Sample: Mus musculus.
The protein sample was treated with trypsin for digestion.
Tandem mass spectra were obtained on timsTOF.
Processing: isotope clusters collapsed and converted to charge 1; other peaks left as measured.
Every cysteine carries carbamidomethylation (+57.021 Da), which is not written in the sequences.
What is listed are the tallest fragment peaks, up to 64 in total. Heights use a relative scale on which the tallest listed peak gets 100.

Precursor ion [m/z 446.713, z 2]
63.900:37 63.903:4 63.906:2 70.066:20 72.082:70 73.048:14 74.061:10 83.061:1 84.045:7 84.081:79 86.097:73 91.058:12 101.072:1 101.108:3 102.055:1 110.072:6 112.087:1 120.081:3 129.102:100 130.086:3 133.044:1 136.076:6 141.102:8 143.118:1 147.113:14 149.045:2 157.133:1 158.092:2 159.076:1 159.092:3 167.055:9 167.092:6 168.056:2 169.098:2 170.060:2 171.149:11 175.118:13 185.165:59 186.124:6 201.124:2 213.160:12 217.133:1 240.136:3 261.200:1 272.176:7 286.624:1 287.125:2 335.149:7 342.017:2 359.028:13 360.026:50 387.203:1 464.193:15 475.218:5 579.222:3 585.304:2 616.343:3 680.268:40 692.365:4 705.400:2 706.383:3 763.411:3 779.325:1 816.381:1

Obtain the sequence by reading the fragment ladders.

The neutral mass of the precursor (m/z 446.713, 2+) is 891.411 Da.

The y series goes from the C-terminus, and its starting value is water plus a proton (19.018):
y1 175.118: +156.100 = R
y2 335.149: +160.031 = C(+57.02)
y3 464.193: +129.044 = E
y4 579.222: +115.029 = D
y5 680.268: +101.046 = T
y6 779.325: +99.057 = V
Subtracting the last y ion from MH+: 113.09 = L/I

The matched peptide reads LVTDECR and has a calculated mass of 891.412 Da. These steps cannot tell L from I.

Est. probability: 99%
Peak annotations: 175.118 y1, 335.149 y2, 464.193 y3, 579.222 y4, 680.268 y5, 779.325 y6, 213.160 b2, 158.092 y1-NH3, 185.165 a2, 72.082 immonium V, 74.061 immonium T, 84.045 immonium E-H2O, 86.097 immonium L/I, 102.055 immonium E, 112.087 immonium R-NH3, 133.044 immonium C(cam)